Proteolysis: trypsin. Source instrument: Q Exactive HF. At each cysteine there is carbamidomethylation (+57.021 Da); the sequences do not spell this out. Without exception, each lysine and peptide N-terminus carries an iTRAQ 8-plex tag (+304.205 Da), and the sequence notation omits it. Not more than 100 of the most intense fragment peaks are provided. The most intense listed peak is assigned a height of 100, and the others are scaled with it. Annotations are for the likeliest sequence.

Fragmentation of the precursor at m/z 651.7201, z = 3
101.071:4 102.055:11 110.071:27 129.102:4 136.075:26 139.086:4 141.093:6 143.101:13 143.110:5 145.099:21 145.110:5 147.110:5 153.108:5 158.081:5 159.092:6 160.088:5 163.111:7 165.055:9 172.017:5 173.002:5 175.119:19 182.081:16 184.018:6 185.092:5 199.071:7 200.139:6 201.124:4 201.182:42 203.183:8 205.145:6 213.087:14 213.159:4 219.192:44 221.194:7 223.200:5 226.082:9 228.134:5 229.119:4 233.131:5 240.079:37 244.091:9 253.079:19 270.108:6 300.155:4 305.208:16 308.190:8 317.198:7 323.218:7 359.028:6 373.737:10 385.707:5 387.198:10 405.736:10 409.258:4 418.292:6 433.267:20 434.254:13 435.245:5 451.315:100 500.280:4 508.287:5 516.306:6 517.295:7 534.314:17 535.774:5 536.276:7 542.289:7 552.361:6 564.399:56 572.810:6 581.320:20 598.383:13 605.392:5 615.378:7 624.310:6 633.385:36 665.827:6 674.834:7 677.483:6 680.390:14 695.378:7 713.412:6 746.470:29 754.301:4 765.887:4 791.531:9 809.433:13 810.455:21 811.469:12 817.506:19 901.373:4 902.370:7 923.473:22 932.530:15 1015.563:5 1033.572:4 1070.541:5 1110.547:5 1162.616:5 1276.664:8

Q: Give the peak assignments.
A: y1 = 451.315, y2 = 564.399, y3 = 677.483, y4 = 791.531, b1 = 433.267, b2 = 534.314, b3 = 633.385, b4 = 746.470, b5 = 817.506, b6 = 932.530, b7 = 1033.572, b8 = 1162.616, b9 = 1276.664, b2-H2O = 516.306, b2-NH3 = 517.295, b3-H2O = 615.378, b7-H2O = 1015.563, a3 = 605.392, int(LAD) = 300.155, imm(Q) = 101.071, imm(E) = 102.055, tag ion = 305.208

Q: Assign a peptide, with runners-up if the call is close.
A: QTVLADTENLLK 99%

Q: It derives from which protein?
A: Putative ribosome-binding protein 1 isoform X4 (C7M84_002150, A0A3R7N799), residues 107 to 118.

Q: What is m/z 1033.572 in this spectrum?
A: The peak at m/z 1033.572 is the ion b7, which here means the first 7 residues (QTVLADT), charge 1+.